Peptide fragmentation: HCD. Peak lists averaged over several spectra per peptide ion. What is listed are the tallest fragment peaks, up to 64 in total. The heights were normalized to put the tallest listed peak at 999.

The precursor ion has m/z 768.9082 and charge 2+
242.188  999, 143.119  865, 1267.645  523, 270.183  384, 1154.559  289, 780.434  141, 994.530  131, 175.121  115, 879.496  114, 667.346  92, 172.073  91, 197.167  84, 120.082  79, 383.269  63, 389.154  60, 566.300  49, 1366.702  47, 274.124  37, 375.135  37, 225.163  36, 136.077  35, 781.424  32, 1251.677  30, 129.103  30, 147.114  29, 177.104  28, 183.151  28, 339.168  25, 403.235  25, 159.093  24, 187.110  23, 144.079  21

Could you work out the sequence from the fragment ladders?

The precursor is at m/z 768.9082, its charge is 2+, and its neutral mass is 1535.802 Da.

y series from the C-terminal end, starting value H2O + H+ (19.018):
y1 175.121: +156.103 = R
y3 403.235: +228.114 = possibly D + L/I, or E + V (order not shown)
y4 566.300: +163.065 = Y
y5 667.346: +101.046 = T
y6 780.434: +113.088 = L/I
y7 879.496: +99.062 = V
y8 994.530: +115.034 = D
y(n) 1154.559: +160.029 = possibly C + G (order not shown)
y(n) 1267.645: +113.086 = L/I
y(n) 1366.702: +99.057 = V
Delta (MH+ - last y): 170.11 = possibly A + V, or G + L/I (order not shown)

Stepping through the b ions from the N-terminus, beginning from a proton (1.007):
b2 270.183: +269.176 = possibly L/I + R (order not shown)
b3 383.269: +113.086 = L/I

Result: [gap 170.11]VL[gap 160.029]DVLTY[gap 228.114]R, incomplete where a mass is shown. Mass does not tell L from I, so L stands for either.

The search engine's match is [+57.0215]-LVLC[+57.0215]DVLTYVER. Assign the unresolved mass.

170.11 Da is [+57.0215]-L, whose residues add up to 170.106.
160.029 Da is C[+57.0215], whose residues add up to 160.031.
228.114 Da is VE, whose residues add up to 228.111.
The whole peptide comes to 1535.802 Da, against 1535.802 measured.

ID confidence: 99%
Annotated peaks:
| m/z | ion |
|---|---|
| 136.077 | immonium Y |
| 143.119 | a1 |
| 175.121 | y1 |
| 242.188 | a2 |
| 270.183 | b2 |
| 274.124 | int(LC[+57.0215]) |
| 375.135 | int(C[+57.0215]DV) |
| 383.269 | b3 |
| 389.154 | int(LC[+57.0215]D) |
| 403.235 | y3 |
| 566.300 | y4 |
| 667.346 | y5 |
| 780.434 | y6 |
| 781.424 | y6 isotope |
| 879.496 | y7 |
| 994.530 | y8 |
| 1154.559 | y9 |
| 1267.645 | y10 |
| 1366.702 | y11 |